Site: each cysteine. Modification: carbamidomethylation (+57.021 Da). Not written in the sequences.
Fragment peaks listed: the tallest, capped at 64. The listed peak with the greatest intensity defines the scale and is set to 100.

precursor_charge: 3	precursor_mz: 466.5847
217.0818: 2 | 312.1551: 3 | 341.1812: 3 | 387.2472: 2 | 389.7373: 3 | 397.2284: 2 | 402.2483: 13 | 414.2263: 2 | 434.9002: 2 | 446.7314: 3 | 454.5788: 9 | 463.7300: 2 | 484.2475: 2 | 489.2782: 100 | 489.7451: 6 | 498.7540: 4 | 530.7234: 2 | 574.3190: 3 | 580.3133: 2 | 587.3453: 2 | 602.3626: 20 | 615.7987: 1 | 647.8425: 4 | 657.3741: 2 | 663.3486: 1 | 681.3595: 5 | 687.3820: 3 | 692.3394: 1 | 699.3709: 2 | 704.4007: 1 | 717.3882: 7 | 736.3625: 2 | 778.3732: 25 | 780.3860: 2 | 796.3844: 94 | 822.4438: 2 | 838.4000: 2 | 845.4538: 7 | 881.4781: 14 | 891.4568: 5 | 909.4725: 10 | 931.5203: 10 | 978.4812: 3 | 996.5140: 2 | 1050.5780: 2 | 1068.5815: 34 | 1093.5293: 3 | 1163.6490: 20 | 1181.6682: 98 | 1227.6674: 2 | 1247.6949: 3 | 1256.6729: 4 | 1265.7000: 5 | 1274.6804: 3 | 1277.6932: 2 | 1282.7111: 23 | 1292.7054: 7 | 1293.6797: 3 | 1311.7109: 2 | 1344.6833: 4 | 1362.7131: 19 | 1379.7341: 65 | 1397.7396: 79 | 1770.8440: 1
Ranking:
1. DTLHK(hib)DLSNIR - 90%
PTMs: hydroxyisobutyrylation on K5
Theoretical neutral mass: 1396.7310 Da
Bond coverage: 8 of 10
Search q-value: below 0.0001
Residues whose order the peaks leave open: N9-R11
Assigned peaks: 402.2483 y3, 489.2782 y4, 602.3626 y5, 717.3882 y6, 931.5203 y7, 1068.5815 y8, 1181.6682 y9, 1282.7111 y10, 217.0818 b2, 681.3595 b5, 341.1812 b5²⁺, 796.3844 b6, 909.4725 b7, 498.7540 b8²⁺, 1050.5780 y8-H2O, 1163.6490 y9-H2O, 312.1551 b3-H2O, 663.3486 b5-H2O, 778.3732 b6-H2O, 891.4568 b7-H2O, 978.4812 b8-H2O, 489.7451 b8-H2O²⁺, 881.4781 a7, 699.3709 prec²⁺, 1397.7396 prec, 580.3133 int(LHK(hib)D)

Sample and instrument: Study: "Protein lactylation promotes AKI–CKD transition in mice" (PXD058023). This sample is of Mus musculus origin. Conditions of this sample: material: kidney. Protein digestion was performed with trypsin. MS used: timsTOF Pro. Peaks come from MaxQuant's processed lists, in which most multiply charged fragments are given as 1+.